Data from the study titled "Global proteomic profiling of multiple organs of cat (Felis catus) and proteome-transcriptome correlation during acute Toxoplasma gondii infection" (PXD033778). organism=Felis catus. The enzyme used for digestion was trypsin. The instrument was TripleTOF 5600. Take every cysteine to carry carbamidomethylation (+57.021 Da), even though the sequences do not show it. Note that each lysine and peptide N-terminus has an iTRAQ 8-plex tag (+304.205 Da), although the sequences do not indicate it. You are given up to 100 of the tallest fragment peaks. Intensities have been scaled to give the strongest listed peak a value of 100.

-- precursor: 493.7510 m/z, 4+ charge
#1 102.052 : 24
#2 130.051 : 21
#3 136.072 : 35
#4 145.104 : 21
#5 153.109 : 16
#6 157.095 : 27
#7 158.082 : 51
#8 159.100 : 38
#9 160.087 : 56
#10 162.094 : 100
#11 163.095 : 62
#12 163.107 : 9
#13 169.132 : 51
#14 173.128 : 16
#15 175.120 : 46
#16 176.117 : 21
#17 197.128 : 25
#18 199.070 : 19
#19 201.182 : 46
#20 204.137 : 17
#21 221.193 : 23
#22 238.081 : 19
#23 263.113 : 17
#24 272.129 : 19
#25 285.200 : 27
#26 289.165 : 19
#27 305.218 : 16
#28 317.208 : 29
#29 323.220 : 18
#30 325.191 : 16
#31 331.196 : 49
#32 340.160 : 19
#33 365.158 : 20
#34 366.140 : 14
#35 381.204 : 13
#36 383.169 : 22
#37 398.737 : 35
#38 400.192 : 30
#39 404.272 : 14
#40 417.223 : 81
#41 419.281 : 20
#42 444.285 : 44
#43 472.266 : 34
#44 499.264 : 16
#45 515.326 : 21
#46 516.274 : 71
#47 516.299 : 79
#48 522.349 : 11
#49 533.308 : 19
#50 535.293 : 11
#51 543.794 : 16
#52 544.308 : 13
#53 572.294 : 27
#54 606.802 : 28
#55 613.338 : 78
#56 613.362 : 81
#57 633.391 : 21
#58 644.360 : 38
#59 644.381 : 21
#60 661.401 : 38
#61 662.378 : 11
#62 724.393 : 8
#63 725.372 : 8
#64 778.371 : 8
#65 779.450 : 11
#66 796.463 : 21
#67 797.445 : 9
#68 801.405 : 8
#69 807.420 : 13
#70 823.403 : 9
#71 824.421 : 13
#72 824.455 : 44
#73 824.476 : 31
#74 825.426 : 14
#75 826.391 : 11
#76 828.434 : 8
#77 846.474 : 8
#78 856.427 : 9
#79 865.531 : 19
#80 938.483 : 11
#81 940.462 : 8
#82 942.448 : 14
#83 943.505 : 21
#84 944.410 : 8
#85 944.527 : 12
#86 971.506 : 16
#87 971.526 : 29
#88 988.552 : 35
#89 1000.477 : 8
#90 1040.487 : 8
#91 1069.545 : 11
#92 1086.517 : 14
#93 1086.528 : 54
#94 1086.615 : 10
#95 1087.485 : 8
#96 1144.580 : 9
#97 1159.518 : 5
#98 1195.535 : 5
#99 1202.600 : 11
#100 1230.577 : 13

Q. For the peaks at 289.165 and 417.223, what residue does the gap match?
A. The observed gap, 128.058, agrees with the residue mass of glutamine (Q), 128.059.

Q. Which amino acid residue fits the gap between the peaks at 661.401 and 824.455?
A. The peaks are 163.054 apart, matching tyrosine (Y) with residue mass 163.063.

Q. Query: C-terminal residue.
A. R = arginine.

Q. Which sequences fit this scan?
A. RAEYFDGSEPVQNR (99%)

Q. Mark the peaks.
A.
175.120  y1+ +R
289.165  y2+ +N
417.223  y3+ +Q
613.338  y5+ +PV
661.401  b3+ +RAE
331.196  b3++
824.455  b4+ +Y
971.526  b5+ +F
572.294  b7++ +DG
400.192  y3-NH3+
499.264  y4-NH3+
725.372  y6-NH3+
515.326  b2-NH3+
644.360  b3-NH3+
807.420  b4-NH3+
1069.545  b6-NH3+
606.802  b8-H2O++
633.391  a3+
796.463  a4+
325.191  int(PVQ)

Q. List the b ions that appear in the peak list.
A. b3, b4, b5 and b7.

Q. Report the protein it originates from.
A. Pre-mRNA-splicing factor SYF1 (XAB2, A0ABI8ACN3), residues 466 to 479.